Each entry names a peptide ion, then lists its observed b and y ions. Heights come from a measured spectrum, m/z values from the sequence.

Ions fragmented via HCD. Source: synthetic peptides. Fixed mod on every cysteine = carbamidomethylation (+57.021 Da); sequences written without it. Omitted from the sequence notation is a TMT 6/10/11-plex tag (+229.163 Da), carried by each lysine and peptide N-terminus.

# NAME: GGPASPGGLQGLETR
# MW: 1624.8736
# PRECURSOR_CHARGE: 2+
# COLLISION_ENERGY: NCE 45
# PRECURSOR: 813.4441
Ion m/z	relative abundance [%]	Annotation
599.335	100	b5
276.167	90	y2
175.119	86	y1
344.213	82	b2
512.303	77	b4
287.192	63	b1
810.431	59	b8
1027.553	27	y10
441.266	21	b3
753.409	20	b7
575.315	17	y5
923.515	10	b9
405.209	9	y3
930.500	8	y9
703.373	6	y6
873.479	6	y8
1114.585	6	y11
816.457	5	y7
1051.573	5	b10
518.293	4	y4
1108.595	4	b11
1282.675	4	y13
1451.769	4	b14
1185.622	3	y12
1339.696	3	y14

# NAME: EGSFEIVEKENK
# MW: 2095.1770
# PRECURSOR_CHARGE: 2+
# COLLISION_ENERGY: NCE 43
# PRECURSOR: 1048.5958
Ion m/z	relative abundance [%]	Annotation
779.377	100	b5
359.213	46	b1
503.266	44	b3
376.276	42	y1
892.461	33	b6
490.319	29	y2
650.335	27	b4
416.234	23	b2
619.361	20	y3
991.530	17	b7
976.619	13	y4
1120.572	11	b8
1105.662	10	y5
1204.730	8	y6
739.419	3	b9++
1317.814	3	y7
602.869	2	y6++
659.411	2	y7++

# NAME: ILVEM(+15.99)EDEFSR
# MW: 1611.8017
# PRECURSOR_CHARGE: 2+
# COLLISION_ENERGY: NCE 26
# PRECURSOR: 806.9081
Ion m/z	relative abundance [%]	Annotation
538.262	100	y4
343.254	80	b1
456.338	50	b2
555.407	40	b3
1075.554	40	b7
1270.562	40	y10
409.219	30	y3
684.449	30	b4
175.119	20	y1
653.289	20	y5
1157.478	20	y9
1204.597	20	b8
929.367	10	y7
1058.410	10	y8

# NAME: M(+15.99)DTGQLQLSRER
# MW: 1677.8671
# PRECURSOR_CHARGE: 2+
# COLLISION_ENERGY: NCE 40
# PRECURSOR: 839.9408
Ion m/z	relative abundance [%]	Annotation
175.119	100	y1
594.328	53	y10++
543.804	40	y9++
1086.601	27	y9
304.162	22	y2
1187.649	22	y10
1302.676	21	y11
492.233	9	b2
651.842	9	y11++
460.263	8	y3
547.295	7	y4
660.379	7	y5
688.364	7	b10++
788.437	7	y6
901.521	7	y7
377.206	5	b1

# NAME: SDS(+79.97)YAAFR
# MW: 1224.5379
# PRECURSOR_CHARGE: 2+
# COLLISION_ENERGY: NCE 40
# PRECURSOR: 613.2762
Ion m/z	relative abundance [%]	Annotation
175.119	100	y1
432.229	48	b2
627.325	22	y5
393.224	17	y3
322.187	15	y2
464.262	14	y4
317.202	13	b1
833.328	9	b5
904.365	4	b6

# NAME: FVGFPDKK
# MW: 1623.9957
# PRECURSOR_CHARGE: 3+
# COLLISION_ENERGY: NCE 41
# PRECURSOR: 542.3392
Ion m/z	relative abundance [%]	Annotation
377.239	100	b1
367.270	92	y2++
533.328	65	b3
473.310	56	y4++
680.397	49	b4
945.613	42	y4
476.307	40	b2
892.477	38	b6
376.276	35	y1
624.889	33	y7++
575.355	27	y6++
733.534	21	y2
546.845	13	y5++
1149.703	10	y6
848.561	6	y3
1248.772	3	y7
424.784	2	y3++

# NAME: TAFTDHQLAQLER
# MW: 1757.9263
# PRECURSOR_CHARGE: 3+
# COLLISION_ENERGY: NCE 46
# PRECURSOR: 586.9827
Ion m/z	relative abundance [%]	Annotation
765.398	100	b5
402.255	71	b2
175.119	70	y1
331.218	42	b1
549.323	39	b3
616.341	34	y5
729.425	34	y6
451.732	22	b6++
650.371	16	b4
515.761	15	b7++
857.484	12	y7
304.162	9	y2
417.246	9	y3
545.304	9	y4
902.457	4	b6
994.543	3	y8